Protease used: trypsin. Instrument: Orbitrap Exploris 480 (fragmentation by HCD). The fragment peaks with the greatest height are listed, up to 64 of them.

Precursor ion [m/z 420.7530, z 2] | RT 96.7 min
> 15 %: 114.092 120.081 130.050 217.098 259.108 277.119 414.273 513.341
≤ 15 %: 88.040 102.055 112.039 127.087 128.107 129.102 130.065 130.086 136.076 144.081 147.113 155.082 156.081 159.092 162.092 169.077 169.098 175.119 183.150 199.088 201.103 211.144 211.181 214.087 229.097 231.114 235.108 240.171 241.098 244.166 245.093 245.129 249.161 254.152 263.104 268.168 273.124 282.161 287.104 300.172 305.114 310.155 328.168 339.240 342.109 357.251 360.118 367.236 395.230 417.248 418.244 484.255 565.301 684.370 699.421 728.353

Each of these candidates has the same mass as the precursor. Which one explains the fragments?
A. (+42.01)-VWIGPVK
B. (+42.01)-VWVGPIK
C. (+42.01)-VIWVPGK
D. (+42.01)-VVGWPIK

B.

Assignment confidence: good, 90%
Annotated peaks: 114.092 a1, 414.273 y4, 513.341 y5, 699.421 y6, 147.113 y1, 300.172 a2, 328.168 b2, 357.251 y3, 130.086 y1-NH3, 129.102 y1-H2O, 159.092 imm W, 339.240 y3-H2O, 310.155 b2-H2O, 484.255 b4, 254.152 int. VGP, 268.168 int. GPI, 367.236 int. VGPI